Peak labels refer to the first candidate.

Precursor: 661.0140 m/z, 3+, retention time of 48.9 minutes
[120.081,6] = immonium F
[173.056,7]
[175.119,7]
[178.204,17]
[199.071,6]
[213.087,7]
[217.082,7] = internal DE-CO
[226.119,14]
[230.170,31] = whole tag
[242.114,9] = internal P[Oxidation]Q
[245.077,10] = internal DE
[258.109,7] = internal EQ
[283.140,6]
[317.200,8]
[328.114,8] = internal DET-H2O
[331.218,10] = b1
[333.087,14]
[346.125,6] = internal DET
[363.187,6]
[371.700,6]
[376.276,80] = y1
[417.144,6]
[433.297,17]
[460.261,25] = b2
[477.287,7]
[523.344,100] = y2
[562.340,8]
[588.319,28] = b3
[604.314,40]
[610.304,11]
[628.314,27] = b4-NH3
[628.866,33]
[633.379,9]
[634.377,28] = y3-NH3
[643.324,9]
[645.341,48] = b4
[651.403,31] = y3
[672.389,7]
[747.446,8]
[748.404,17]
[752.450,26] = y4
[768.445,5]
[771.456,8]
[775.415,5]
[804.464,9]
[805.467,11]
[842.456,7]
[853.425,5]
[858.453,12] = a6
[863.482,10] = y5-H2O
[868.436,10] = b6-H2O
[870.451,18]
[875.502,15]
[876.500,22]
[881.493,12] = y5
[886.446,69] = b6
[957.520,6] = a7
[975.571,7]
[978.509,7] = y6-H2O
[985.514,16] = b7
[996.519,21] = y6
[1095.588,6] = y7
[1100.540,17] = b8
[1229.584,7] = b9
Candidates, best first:
  [TMT6plex]-TEQGP[Oxidation]QVDETQFK[TMT6plex], likely
Precursor neutral mass: 1980.020 Da

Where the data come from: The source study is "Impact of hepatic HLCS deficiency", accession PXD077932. The sample analysed here came from Mus musculus. Sample conditions: run type: fraction series; material: liver; genotype: Hlcs floxed; time: 24 h fasted; tmt mix: eGFP-injected control and iCre-injected Hlcs liver knockout; fraction: 20. Enzyme used for proteolysis: trypsin. Instrument used: Orbitrap Fusion Lumos. Fragmentation used: HCD.